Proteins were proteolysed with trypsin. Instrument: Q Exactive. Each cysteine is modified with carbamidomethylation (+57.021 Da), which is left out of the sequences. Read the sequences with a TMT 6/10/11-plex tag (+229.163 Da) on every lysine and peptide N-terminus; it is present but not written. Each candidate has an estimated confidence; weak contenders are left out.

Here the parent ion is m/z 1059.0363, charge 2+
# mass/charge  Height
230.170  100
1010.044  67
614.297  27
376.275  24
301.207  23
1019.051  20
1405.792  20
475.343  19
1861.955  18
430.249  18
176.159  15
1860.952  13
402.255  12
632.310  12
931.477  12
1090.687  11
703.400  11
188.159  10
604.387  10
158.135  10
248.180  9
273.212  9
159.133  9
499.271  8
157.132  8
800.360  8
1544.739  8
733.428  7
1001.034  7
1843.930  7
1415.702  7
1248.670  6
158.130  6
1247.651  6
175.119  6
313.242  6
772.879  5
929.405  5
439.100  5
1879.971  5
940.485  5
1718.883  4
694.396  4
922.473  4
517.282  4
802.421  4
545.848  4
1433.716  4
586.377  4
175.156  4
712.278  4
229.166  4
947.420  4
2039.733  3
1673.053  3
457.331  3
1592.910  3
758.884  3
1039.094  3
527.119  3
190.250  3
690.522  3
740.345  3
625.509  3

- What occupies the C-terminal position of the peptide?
  Lysine [K].

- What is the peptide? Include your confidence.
  AES(ph)DGEEKEEVK [near certain]

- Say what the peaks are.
  y1+ +K	376.275
y2+ +V	475.343
y3+ +E	604.387
y4+ +E	733.428
y5+ +K	1090.687
y8+ +GEE	1405.792
y8++	703.400
b1+ +A	301.207
b2+ +E	430.249
b4+ +S(ph)D	712.278
y2-H2O+	457.331
y3-H2O+	586.377
y8-H2O++	694.396
y11-H3PO4+	1718.883
b3-H3PO4+	499.271
b4-H3PO4+	614.297
b6-H3PO4+	800.360
b7-H3PO4+	929.405
b9-H3PO4+	1415.702
b10-H3PO4+	1544.739
b10-H3PO4++	772.879
a1+	273.212
a2+	402.255
parent-H3PO4++	1010.044
intact tag	230.170

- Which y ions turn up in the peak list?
  y1, y2, y3, y4, y5 and y8.

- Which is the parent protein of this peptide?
  Small subunit processome component 20 homolog (UTP20, O75691), residues 2599 to 2610.

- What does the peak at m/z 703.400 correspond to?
  You are looking at y8++ at m/z 703.400, which corresponds to the last 8 residues (GEEKEEVK), charge 2+.